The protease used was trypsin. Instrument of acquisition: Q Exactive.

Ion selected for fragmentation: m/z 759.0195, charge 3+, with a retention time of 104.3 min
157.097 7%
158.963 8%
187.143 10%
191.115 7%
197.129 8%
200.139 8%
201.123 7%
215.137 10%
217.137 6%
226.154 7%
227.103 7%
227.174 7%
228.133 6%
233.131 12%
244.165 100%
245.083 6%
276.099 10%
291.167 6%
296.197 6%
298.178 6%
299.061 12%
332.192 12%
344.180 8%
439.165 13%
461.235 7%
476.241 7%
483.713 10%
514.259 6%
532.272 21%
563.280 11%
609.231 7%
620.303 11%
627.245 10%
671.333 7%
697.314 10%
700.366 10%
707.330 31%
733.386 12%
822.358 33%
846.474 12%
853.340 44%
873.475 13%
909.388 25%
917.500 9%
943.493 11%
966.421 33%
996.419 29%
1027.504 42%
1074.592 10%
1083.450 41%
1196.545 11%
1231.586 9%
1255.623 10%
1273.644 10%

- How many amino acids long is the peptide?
  Length: 22 residues.

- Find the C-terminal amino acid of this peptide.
  K, lysine.

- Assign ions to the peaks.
  853.34: b(7), 1083.45: y(12), 822.36: y(9), 966.42: b(8), 707.33: y(8), 996.42: y(11), 909.39: y(10), 439.17: b(3), 1196.55: y(13), 563.28: y(6), 620.30: y(7), 276.10: b(2), 627.25: b(5), 227.10: int PE, 609.23: b(5)-18, 227.17: int IL, 201.12: int LS, 476.24: y(5), 291.17: y(3)

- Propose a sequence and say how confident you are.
  M[Oxidation]QYSTPEILLSSSDSGSNAGSK - confident

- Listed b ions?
  b2, b3, b5, b7 and b8.

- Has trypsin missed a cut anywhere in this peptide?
  Zero.